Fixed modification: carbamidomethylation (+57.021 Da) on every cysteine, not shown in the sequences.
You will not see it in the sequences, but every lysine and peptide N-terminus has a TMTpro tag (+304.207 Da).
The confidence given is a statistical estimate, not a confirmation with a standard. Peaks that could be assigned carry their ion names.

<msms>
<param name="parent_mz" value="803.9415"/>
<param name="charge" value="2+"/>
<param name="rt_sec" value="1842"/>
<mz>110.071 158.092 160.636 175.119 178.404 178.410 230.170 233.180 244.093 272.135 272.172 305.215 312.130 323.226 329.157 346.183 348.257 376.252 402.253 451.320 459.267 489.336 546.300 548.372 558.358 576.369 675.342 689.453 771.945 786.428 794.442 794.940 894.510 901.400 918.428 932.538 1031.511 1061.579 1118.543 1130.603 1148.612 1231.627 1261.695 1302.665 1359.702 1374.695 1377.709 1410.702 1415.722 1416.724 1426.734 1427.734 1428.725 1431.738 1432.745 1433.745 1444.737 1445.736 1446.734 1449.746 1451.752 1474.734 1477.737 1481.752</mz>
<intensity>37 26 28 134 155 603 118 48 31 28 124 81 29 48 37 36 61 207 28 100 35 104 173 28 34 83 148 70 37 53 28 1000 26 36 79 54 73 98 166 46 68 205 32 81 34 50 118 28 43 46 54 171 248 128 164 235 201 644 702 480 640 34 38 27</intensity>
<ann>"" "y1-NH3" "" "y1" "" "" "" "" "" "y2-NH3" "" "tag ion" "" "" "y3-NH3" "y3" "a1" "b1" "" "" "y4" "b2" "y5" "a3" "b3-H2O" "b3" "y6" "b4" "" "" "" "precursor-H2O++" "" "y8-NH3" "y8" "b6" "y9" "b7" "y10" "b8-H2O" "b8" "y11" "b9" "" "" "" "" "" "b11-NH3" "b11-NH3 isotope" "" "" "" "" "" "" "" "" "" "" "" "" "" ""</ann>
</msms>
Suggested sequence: ALSLNEESLGNR (prob. 99%)
Modified residues: only the fixed ones
Formula: C61[13C]7H116N18[15N]2O24
Monoisotopic mass: 1605.8647 Da
Precursor mass error: +2.3 ppm
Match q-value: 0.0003
Protein's organism: Homo sapiens
Order taken from the database: N5-E6, G10-N11

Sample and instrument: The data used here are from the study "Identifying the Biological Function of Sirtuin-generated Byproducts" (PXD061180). The specimen is from Homo sapiens. Experimental condition: strain: HCT116; material: cell lysate; extract: soluble fraction after 48-58 °C heat gradient; multiplexed treatments: water control, O-acetyl-ADP-ribose, ADP-ribose, nicotinamide, NAD, AMP (1 mM each). The digesting enzyme was trypsin. Fragmentation was carried out by HCD, with Orbitrap Fusion Lumos as the instrument.